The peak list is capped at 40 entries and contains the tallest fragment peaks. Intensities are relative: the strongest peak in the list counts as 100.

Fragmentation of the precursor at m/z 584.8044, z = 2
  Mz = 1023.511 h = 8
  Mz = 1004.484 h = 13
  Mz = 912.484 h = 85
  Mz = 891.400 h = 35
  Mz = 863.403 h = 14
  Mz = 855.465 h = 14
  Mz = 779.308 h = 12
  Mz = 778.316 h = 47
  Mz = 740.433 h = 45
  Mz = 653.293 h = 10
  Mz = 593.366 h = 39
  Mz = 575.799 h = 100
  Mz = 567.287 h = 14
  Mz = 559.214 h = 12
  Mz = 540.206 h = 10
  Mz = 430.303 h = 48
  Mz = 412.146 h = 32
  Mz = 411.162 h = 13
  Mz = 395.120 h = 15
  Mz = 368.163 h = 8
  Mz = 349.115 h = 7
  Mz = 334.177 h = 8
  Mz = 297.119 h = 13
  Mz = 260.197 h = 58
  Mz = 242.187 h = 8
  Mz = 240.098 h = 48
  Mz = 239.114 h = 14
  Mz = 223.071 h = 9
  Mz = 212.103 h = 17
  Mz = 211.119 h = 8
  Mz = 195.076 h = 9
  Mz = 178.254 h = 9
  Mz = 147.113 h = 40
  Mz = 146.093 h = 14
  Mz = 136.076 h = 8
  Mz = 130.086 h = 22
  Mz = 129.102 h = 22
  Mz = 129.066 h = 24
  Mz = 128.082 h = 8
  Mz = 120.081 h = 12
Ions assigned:
* 147.11 = y1 +K
* 260.20 = y2 +L
* 430.30 = y4 +GI
* 593.37 = y5 +Y
* 740.43 = y6 +F
* 855.47 = y7 +D
* 912.48 = y8 +G
* 129.10 = y1-H2O
* 130.09 = y1-NH3
* 242.19 = y2-H2O
* 1023.51 = y9-NH3
* 239.11 = b2-H2O
* 240.10 = b2-NH3
* 297.12 = b3-NH3
* 411.16 = b4-H2O
* 412.15 = b4-NH3
* 559.21 = b5-NH3
* 778.32 = b7-H2O
* 891.40 = b8-H2O
* 1004.48 = b9-H2O
* 575.80 = p-H2O^2
* 334.18 = YGI internal
* 368.16 = FYG internal
* 120.08 = imm. F
* 136.08 = imm. Y
Proposed peptide: QQGDFYGILK (99%)
Bonds covered: 7 of 9; Specificity: one end was not made by the enzyme; Stretches of unproven order: G7-I8

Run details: Derived from Moorella thermoacetica ATCC 39073. The sample: strain: ATCC 39073. The digesting enzyme was trypsin. Run on Orbitrap Fusion Lumos, fragmented with HCD.